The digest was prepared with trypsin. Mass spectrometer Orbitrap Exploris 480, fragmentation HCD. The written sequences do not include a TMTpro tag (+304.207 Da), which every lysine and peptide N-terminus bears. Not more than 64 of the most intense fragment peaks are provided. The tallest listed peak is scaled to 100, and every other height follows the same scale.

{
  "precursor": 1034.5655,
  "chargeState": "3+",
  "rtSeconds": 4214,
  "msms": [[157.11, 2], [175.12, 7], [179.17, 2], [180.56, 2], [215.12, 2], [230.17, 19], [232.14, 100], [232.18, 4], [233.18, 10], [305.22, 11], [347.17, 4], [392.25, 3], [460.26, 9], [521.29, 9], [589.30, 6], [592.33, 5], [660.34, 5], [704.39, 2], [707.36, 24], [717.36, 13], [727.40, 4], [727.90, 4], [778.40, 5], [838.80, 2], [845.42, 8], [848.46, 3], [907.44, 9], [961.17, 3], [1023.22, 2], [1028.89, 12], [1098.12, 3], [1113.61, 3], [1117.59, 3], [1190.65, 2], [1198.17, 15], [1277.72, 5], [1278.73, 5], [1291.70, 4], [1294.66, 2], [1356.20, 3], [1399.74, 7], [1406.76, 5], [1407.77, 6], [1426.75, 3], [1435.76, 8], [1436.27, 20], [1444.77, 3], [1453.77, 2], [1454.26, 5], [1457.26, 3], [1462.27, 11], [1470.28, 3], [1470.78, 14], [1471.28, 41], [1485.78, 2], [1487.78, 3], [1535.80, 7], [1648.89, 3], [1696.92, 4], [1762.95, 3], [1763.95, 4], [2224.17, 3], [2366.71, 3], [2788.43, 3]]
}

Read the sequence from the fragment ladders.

Precursor: m/z 1034.5655; charge: 3+; neutral mass: 3100.675 Da.

y-ion series, C-terminus onward, starting at 19.018 (water plus a proton):
y1 175.12: +156.10 = R
y2 232.14: +57.02 = G
y3 347.17: +115.03 = D
y4 460.26: +113.09 = L/I
y5 589.30: +129.04 = E
y6 660.34: +71.04 = A
y7 717.36: +57.02 = G
y8 845.42: +128.06 = Q
y9 1277.72: +432.30 = K(+304.21)
y10 1406.76: +129.04 = E
y11 1535.80: +129.04 = E
y12 1648.89: +113.09 = L/I
y13 1762.95: +114.06 = N
Subtracting the last y ion from MH+: 1338.73 = a gap of unknown composition

b fragments, read from the N-terminus, starting with one proton (1.007):
b1 392.25: +391.24 = S with the terminal +304.21
b2 521.29: +129.04 = E
b3 592.33: +71.04 = A
b4 707.36: +115.03 = D
b5 778.40: +71.04 = A
b6 907.44: +129.04 = E

Across the two ladders, b 907.44 to the complement of y 1762.95: 432.30 = K(+304.21)

Sequence matched: SEADAEKNLEEKQGAEIDGR (theoretical mass 3100.646 Da). The ladders do not distinguish L from I.

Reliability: almost certain
Ion assignments:
157.11  y1-H2O
175.12  y1
215.12  y2-NH3
232.14  y2
305.22  whole tag
347.17  y3
392.25  b1
460.26  y4
521.29  b2
589.30  y5
592.33  b3
660.34  y6
707.36  b4
717.36  y7
727.40  b8(2+)
727.90  b8(2+)+i
778.40  b5
845.42  y8
848.46  b10(2+)
907.44  b6
1028.89  precursor-NH3(3+)
1098.12  y14(2+)
1198.17  y16(2+)
1277.72  y9
1278.73  y9+i
1406.76  y10
1407.77  y10+i
1435.76  b18(2+)
1436.27  b18(2+)+i
1535.80  y11
1648.89  y12
1762.95  y13
1763.95  y13+i